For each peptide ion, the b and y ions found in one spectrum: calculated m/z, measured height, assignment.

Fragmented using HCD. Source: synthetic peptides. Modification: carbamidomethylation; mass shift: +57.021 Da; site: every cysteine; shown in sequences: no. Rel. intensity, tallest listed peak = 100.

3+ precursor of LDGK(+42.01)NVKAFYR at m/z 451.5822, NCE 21
229.118, 9 = b2; 449.251, 2 = y7++; 485.251, 1 = y3; 534.303, 2 = y8++; 556.288, 5 = y4; 562.814, 70 = y9++; 620.328, 100 = y10++; 684.383, 2 = y5

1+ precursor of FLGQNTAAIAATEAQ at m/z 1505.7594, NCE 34
147.076, 26 = y1; 218.114, 49 = y2; 261.160, 100 = b2; 318.181, 21 = b3; 446.240, 66 = b4; 448.204, 25 = y4; 519.241, 13 = y5; 560.283, 45 = b5; 661.330, 32 = b6; 732.367, 49 = b7
803.405, 98 = b8; 916.489, 32 = b9; 987.526, 21 = b10

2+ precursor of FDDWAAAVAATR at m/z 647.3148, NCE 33
175.119, 9 = y1; 263.103, 20 = b2; 276.167, 3 = y2; 347.204, 9 = y3; 378.130, 47 = b3; 418.241, 26 = y4; 517.309, 27 = y5; 564.209, 6 = b4; 588.346, 50 = y6; 635.246, 7 = b5
659.383, 100 = y7; 706.283, 3 = b6; 730.421, 89 = y8; 777.320, 2 = b7; 916.500, 20 = y9; 1031.527, 17 = y10; 1146.554, 8 = y11

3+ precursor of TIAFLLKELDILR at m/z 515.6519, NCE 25
215.139, 17 = b2; 286.176, 3 = b3; 401.287, 3 = y3; 443.771, 2 = y7++; 500.314, 4 = y8++; 516.314, 5 = y4; 556.856, 6 = y9++; 629.398, 2 = y5; 630.390, 13 = y10++; 665.908, 100 = y11++
722.450, 3 = y12++; 758.441, 3 = y6; 886.536, 2 = y7

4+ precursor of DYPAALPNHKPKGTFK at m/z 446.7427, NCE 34
147.113, 61 = y1; 279.098, 22 = b2; 294.181, 14 = y2; 314.855, 3 = y8+++; 339.203, 8 = y6++; 376.150, 2 = b3; 385.221, 20 = y10+++; 395.229, 7 = y3; 403.250, 6 = y7++; 422.915, 6 = y11+++
446.594, 8 = y12+++; 447.187, 8 = b4; 452.250, 18 = y4; 470.273, 7 = y13+++; 471.780, 23 = y8++; 502.624, 40 = y14+++; 528.801, 11 = y9++; 577.327, 100 = y10++; 580.345, 4 = y5; 633.870, 18 = y11++
669.388, 23 = y12++; 677.398, 62 = y6; 704.907, 41 = y13++; 805.493, 12 = y7; 942.552, 4 = y8; 1056.595, 2 = y9; 1153.648, 4 = y10

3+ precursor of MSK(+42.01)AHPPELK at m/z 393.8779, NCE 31
147.113, 35 = y1; 219.080, 3 = b2; 260.197, 36 = y2; 292.176, 14 = y5++; 360.706, 4 = y6++; 389.185, 3 = b3; 389.239, 7 = y3; 396.224, 3 = y7++; 460.222, 2 = b4; 481.277, 8 = y8++
486.292, 27 = y4; 524.793, 21 = y9++; 583.345, 100 = y5; 597.281, 4 = b5; 720.404, 8 = y6; 791.441, 11 = y7

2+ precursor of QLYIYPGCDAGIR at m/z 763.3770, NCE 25
175.119, 1 = y1; 242.150, 20 = b2; 405.213, 31 = b3; 416.262, 5 = y4; 423.200, 7 = y8++; 504.732, 10 = y9++; 518.297, 15 = b4; 642.806, 2 = y11++; 681.361, 7 = b5; 748.341, 5 = y7
845.393, 100 = y8; 1008.457, 46 = y9; 1121.541, 18 = y10; 1284.604, 21 = y11

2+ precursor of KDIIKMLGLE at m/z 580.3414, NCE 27
148.060, 100 = y1; 244.129, 60 = b2; 261.145, 41 = y2; 318.166, 28 = y3; 357.213, 52 = b3; 421.762, 10 = b7++; 431.250, 21 = y4; 450.273, 12 = b8++; 470.297, 78 = b4; 506.815, 72 = b9++
562.291, 21 = y5; 598.392, 28 = b5; 690.385, 60 = y6; 729.433, 16 = b6; 803.470, 47 = y7; 842.517, 33 = b7; 899.538, 28 = b8; 916.554, 45 = y8; 1012.622, 31 = b9; 1031.581, 83 = y9

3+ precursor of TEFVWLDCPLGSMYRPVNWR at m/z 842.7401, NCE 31
175.119, 12 = y1; 231.098, 95 = b2; 361.198, 2 = y2; 378.166, 59 = b3; 477.234, 14 = b4; 633.314, 5 = y10++; 663.314, 5 = b5; 671.362, 8 = y5; 738.382, 24 = y12++; 776.398, 3 = b6
818.398, 93 = y13++; 875.911, 59 = y14++; 932.453, 59 = y15++; 1025.493, 98 = y16++; 1026.490, 100 = b17++; 1075.027, 24 = y17++; 1148.561, 14 = y18++

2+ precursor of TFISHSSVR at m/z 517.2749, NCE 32
175.119, 8 = y1; 249.123, 66 = b2; 274.187, 1 = y2; 293.159, 18 = y5++; 336.675, 27 = y6++; 361.219, 6 = y3; 362.207, 5 = b3; 393.217, 34 = y7++; 448.251, 27 = y4; 449.239, 5 = b4
466.751, 17 = y8++; 585.310, 31 = y5; 672.342, 100 = y6; 785.426, 68 = y7; 932.495, 2 = y8

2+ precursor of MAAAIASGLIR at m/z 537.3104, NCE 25
175.119, 3 = y1; 203.085, 32 = b2; 274.122, 42 = b3; 288.203, 3 = y2; 345.159, 44 = b4; 365.235, 4 = y7++; 436.272, 5 = y9++; 458.243, 19 = b5; 458.309, 16 = y4; 529.280, 7 = b6
545.341, 34 = y5; 616.378, 100 = y6; 729.462, 60 = y7; 800.499, 39 = y8; 871.536, 51 = y9; 942.573, 14 = y10